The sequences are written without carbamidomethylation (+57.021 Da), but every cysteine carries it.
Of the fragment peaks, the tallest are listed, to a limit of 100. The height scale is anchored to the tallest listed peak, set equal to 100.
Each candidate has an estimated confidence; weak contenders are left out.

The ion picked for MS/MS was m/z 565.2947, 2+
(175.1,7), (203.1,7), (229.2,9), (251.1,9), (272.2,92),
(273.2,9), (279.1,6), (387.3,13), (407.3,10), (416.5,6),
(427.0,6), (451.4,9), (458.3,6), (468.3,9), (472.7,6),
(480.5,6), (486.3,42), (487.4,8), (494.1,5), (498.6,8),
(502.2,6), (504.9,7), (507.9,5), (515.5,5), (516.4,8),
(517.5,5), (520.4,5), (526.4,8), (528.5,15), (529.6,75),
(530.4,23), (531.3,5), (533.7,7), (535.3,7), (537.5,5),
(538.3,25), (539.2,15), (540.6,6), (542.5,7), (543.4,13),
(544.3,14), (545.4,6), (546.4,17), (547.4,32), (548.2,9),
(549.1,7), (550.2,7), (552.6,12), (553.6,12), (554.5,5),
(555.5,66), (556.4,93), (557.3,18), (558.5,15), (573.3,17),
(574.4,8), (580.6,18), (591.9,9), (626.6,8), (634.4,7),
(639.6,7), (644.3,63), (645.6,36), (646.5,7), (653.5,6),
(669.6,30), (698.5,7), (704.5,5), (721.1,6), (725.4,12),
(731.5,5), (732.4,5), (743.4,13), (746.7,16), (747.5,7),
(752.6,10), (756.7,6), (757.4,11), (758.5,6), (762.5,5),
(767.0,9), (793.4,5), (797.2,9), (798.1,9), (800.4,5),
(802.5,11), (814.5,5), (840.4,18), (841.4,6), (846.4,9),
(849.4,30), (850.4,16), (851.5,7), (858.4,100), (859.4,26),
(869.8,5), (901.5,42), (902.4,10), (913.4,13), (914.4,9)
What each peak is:
175.1: y1
229.2: b2
272.2: y2
387.3: y3
451.4: y9++
458.3: a5
468.3: b5-H2O or y4-H2O
486.3: y4 or b5
556.4: parent-H2O++
573.3: y5
574.4: y5 13C
644.3: y6
725.4: b8-H2O
743.4: b8
757.4: y7
758.5: y7 13C
814.5: y8
840.4: b9-H2O
841.4: b9-H2O 13C
858.4: b9
859.4: b9 13C
901.5: y9
902.4: y9 13C
Best hit: VESGIASVDPR
Estimated confidence: high
PTMs: none; Formula: C47H80N14O18; Calculated mass: 1128.5775 Da; Precursor mass error: -2.3 ppm; Backbone bonds with an ion: 8 of 10; Order not shown by the fragments: V1-E2, S7-V8

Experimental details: Source species: Magallana gigas. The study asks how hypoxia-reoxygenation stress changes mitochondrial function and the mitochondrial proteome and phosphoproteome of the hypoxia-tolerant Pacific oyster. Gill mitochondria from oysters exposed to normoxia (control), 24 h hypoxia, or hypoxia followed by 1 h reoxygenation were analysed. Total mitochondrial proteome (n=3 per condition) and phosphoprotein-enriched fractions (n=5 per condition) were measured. Digest: trypsin. The fragment scans are low resolution (about ±0.5 m/z).